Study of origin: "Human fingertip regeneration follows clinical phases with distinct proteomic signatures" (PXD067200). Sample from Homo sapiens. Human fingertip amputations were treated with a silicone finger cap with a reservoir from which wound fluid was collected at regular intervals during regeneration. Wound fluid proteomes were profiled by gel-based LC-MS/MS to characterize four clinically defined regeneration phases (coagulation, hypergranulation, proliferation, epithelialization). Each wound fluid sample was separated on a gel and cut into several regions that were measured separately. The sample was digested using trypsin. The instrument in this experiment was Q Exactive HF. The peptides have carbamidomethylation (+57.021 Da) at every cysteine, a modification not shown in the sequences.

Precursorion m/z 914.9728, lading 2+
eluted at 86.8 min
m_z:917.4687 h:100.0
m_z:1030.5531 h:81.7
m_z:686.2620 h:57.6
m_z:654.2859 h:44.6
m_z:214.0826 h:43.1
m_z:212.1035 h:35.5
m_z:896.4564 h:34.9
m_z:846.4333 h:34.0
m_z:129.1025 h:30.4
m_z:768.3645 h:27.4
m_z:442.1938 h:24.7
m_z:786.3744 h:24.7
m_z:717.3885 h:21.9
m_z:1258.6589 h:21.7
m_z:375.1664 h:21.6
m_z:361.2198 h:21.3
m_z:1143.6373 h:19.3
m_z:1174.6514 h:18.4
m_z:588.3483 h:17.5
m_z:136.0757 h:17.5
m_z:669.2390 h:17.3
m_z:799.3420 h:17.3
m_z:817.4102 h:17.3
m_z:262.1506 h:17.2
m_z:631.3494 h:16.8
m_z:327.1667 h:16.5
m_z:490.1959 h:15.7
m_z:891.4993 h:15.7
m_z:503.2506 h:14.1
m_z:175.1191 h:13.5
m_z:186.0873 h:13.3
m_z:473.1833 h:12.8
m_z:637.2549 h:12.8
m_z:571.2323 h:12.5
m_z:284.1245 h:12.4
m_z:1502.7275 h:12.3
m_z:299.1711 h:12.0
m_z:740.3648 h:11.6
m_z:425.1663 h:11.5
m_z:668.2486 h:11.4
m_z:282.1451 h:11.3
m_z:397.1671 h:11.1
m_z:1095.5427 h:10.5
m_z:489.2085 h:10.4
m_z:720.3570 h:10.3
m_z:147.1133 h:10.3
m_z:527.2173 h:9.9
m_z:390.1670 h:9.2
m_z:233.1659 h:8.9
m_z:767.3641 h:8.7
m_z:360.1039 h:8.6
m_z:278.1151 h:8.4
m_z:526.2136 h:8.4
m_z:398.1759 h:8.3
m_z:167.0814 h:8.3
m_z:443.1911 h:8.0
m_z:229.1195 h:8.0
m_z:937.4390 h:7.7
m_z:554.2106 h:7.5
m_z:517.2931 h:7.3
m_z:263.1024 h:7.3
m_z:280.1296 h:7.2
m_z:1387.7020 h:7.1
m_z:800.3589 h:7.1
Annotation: nothing assigned
Sequence: unassigned